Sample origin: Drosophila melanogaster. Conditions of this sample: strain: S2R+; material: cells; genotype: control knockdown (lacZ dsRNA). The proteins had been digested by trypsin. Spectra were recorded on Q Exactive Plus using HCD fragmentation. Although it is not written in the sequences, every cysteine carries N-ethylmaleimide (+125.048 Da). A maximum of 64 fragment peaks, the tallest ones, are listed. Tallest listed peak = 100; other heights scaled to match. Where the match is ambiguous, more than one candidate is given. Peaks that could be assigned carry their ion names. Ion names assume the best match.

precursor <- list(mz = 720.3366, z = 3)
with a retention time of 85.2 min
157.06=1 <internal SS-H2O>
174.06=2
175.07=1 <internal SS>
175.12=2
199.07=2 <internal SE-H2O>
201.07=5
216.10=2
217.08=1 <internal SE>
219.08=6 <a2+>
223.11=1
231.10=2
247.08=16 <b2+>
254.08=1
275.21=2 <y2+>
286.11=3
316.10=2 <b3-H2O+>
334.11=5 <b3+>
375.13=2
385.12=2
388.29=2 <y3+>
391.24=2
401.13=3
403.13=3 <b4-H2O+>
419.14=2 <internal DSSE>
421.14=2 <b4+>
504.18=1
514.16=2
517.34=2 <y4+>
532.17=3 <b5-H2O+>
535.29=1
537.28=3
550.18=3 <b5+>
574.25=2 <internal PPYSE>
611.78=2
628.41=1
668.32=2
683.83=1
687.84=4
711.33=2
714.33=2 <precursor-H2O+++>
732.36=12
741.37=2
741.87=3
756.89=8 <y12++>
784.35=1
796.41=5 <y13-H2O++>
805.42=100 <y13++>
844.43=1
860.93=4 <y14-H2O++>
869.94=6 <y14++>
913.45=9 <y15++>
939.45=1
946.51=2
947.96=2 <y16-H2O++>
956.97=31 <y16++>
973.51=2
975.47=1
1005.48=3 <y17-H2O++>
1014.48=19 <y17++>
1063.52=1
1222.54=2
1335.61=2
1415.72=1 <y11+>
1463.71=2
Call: MDSSEPPYSEARYEEIKK (confidence 99%)
Formula: C93H143N23O34S; Monoisotopic mass: 2157.9888 Da; Precursor mass error: -0.4 ppm; Backbone bonds with an ion: 10 of 17; Residues whose order the peaks leave open: Y8-E14